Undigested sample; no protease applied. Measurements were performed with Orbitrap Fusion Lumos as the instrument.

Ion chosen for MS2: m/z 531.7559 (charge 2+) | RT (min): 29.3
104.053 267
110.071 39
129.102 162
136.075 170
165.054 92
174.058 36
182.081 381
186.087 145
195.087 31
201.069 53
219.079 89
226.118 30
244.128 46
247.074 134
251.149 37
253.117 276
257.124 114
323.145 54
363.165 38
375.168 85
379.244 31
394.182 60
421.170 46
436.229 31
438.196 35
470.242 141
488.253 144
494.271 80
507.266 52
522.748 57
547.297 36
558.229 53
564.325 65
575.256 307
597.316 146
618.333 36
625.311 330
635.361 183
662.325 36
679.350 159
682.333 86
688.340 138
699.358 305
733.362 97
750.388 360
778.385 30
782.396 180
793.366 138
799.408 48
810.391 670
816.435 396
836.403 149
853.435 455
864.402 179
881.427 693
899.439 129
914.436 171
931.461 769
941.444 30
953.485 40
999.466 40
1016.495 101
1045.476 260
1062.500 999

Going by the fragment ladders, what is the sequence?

Precursor (2+) at m/z 531.7559: neutral mass 1061.497 Da.

y ladder (C-terminus first), start = water + proton (19.018):
y1 182.081: +163.063 = Y
y2 253.117: +71.036 = A
y4 438.196: +185.079 = possibly A + N, or G + Q (order not shown)
y5 575.256: +137.060 = H
y6 688.340: +113.084 = L/I
y7 816.435: +128.095 = K
y8 931.461: +115.026 = D
Beyond the last y ion, up to the whole peptide (MH+): 131.04 = M

The b series is read from the N-terminus and starts from a proton (1.007):
b2 247.074: +246.067 = possibly D + M (order not shown)
b3 375.168: +128.094 = K
b4 488.253: +113.085 = L/I
b5 625.311: +137.058 = H
b6 682.333: +57.022 = G
b7 810.391: +128.058 = Q
b8 881.427: +71.036 = A
Subtracting water and the last b ion from MH+: 163.07 = Y

Peptide: MDKIHGQAY | calculated mass: 1061.496 Da. Telling L from I takes more than these masses.

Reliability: almost certain
Ions assigned: 182.081 y_1, 253.117 y_2, 438.196 y_4, 575.256 y_5, 688.340 y_6, 816.435 y_7, 931.461 y_8, 247.074 b_2, 375.168 b_3, 488.253 b_4, 625.311 b_5, 682.333 b_6, 810.391 b_7, 881.427 b_8, 363.165 y_3-H2O, 421.170 y_4-NH3, 558.229 y_5-NH3, 799.408 y_7-NH3, 914.436 y_8-NH3, 470.242 b_4-H2O, 793.366 b_7-NH3, 864.402 b_8-NH3, 219.079 a_2, 597.316 a_5, 782.396 a_7, 853.435 a_8, 522.748 precursor-H2O^2+, 1062.500 precursor, 186.087 int(GQ), 195.087 int(HG), 244.128 int(DK), 251.149 int(IH), 257.124 int(GQA), 323.145 int(HGQ), 379.244 int(KIH), 394.182 int(HGQA), 436.229 int(IHGQ), 494.271 int(DKIH), 104.053 Imm-M, 110.071 Imm-H, 136.075 Imm-Y